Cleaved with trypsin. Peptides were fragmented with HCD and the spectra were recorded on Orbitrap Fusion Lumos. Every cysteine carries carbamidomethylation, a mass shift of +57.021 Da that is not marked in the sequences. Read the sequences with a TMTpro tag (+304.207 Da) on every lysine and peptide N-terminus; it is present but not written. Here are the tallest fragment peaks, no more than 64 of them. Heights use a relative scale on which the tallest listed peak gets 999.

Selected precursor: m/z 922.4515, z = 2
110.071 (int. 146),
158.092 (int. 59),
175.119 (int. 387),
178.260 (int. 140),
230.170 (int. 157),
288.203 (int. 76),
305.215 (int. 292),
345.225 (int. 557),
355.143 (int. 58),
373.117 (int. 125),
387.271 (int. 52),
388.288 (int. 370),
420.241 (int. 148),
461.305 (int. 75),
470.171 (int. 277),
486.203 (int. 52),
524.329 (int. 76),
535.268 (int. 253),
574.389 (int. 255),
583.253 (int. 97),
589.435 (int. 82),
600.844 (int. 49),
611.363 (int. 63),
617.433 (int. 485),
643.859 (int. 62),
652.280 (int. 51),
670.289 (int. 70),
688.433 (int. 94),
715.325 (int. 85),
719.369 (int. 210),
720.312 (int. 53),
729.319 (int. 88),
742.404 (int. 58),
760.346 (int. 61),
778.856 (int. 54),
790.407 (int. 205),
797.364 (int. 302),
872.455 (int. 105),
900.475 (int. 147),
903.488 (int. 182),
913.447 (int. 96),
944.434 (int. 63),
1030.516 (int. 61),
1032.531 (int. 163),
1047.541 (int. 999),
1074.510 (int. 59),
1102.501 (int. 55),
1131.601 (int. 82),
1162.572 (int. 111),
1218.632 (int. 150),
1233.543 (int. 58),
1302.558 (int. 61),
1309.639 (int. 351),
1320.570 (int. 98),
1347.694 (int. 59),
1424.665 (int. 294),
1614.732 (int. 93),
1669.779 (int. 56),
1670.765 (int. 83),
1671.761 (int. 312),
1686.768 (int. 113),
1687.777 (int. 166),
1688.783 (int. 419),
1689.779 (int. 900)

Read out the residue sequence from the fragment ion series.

The precursor is at m/z 922.4515, its charge is 2+, and its neutral mass is 1842.888 Da.

y series | from C-terminus | start H2O + H+ (19.018):
y1 175.119: +156.101 = R
y2 288.203: +113.084 = L/I
y3 387.271: +99.068 = V
y4 524.329: +137.058 = H
y5 611.363: +87.034 = S
y6 742.404: +131.041 = M
y8 900.475: +158.071 = a mass that would fit A + S, or G + T
y9 1047.541: +147.066 = F
y10 1162.572: +115.031 = D
y11 1309.639: +147.067 = F
y12 1424.665: +115.026 = D
Last y ion to whole peptide (MH+): 419.23 = D with the terminal +304.21

b series, N-terminal end first, starting from the mass of a proton (1.007):
b1 420.241: +419.234 = D with the terminal +304.21
b2 535.268: +115.027 = D
b4 797.364: +262.096 = a mass that would fit D + F, or M + M
b5 944.434: +147.070 = F
b7 1102.501: +158.067 = a mass that would fit A + S, or G + T
b8 1233.543: +131.042 = M
b9 1320.570: +87.027 = S
b ion 1669.779: +349.209 = a gap, not read here
The whole peptide (MH+ - H2O) lies 156.11 above the last b ion, matching R

That gives DDFDF(158.067 Da)MSHVLR; these steps do not settle the rest. I and L are not distinguished.

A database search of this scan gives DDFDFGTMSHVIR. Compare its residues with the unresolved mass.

Gap 158.067 -> GT (158.069)
Peptide mass: 1842.890 Da (calculated).

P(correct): 0.99
Labelled peaks:
| m/z | ion |
|---|---|
| 110.071 | imm H |
| 158.092 | y1-17 |
| 175.119 | y1 |
| 288.203 | y2 |
| 305.215 | tag ion |
| 387.271 | y3 |
| 420.241 | b1 |
| 524.329 | y4 |
| 535.268 | b2 |
| 611.363 | y5 |
| 720.312 | b10-18^2 |
| 729.319 | b10^2 |
| 742.404 | y6 |
| 778.856 | b11^2 |
| 797.364 | b4 |
| 900.475 | y8 |
| 913.447 | precursor-18^2 |
| 944.434 | b5 |
| 1030.516 | y9-17 |
| 1047.541 | y9 |
| 1074.510 | a7 |
| 1102.501 | b7 |
| 1162.572 | y10 |
| 1233.543 | b8 |
| 1302.558 | b9-18 |
| 1309.639 | y11 |
| 1320.570 | b9 |
| 1424.665 | y12 |
| 1669.779 | b12 |